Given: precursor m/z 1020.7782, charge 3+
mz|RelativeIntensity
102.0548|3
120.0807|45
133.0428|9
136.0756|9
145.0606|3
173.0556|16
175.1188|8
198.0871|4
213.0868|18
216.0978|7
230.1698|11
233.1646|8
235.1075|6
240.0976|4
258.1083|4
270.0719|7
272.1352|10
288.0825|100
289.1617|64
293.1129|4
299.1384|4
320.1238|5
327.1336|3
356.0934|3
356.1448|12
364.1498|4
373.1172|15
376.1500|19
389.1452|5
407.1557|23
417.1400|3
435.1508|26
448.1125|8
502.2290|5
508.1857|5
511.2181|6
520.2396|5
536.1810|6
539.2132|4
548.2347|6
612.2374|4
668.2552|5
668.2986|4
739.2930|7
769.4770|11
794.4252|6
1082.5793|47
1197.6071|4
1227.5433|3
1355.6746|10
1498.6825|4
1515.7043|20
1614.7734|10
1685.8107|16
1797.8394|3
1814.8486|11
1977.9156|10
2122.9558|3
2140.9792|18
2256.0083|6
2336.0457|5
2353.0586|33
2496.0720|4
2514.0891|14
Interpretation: DGDFIC[+57.0215]PDYYEAVC[+57.0215]GTDGK[+229.1629]TYDNR
Chance of being right: 99%
Calculated monoisotopic mass: 3059.3116 Da
Matched intensity: 85%
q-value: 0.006
Assignments:
mz,ion
288.0825,b3
289.1617,y2
1082.5793,y7
120.0807,imm(F)
2353.0586,y18
435.1508,b4
407.1557,a4
1515.7043,y11
376.1500,internal PDY
213.0868,internal PD
2140.9792,y16
173.0556,b2
1685.8107,y13
373.1172,internal C[+57.0215]PD
1814.8486,y14
230.1698,tag ion
272.1352,y2-NH3
1355.6746,y10
1977.9156,y15
1614.7734,y12
136.0756,imm(Y)
133.0428,imm(C(cam))
175.1188,y1
739.2930,internal PDYYEA
270.0719,b3-H2O
2256.0083,y17
536.1810,internal C[+57.0215]PDY
548.2347,b5
320.1238,internal GDF
2336.0457,y18-NH3
668.2552,internal PDYYE
520.2396,a5
364.1498,internal YEA
2496.0720,y19-NH3
293.1129,internal YE
539.2132,internal PDYY
299.1384,internal YY-CO
668.2986,y5
1197.6071,y8
1498.6825,y11-NH3
145.0606,a2
1797.8394,y14-NH3
2122.9558,y16-H2O
102.0548,imm(E)
417.1400,b4-H2O
327.1336,internal YY

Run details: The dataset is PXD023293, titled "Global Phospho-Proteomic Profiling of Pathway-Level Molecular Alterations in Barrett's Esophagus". Organism: Homo sapiens. Digestion of the proteins employed trypsin. Instrument for these spectra: Q Exactive HF-X. The peak lists were processed by MaxQuant, which moves fragments of known charge to their 1+ m/z.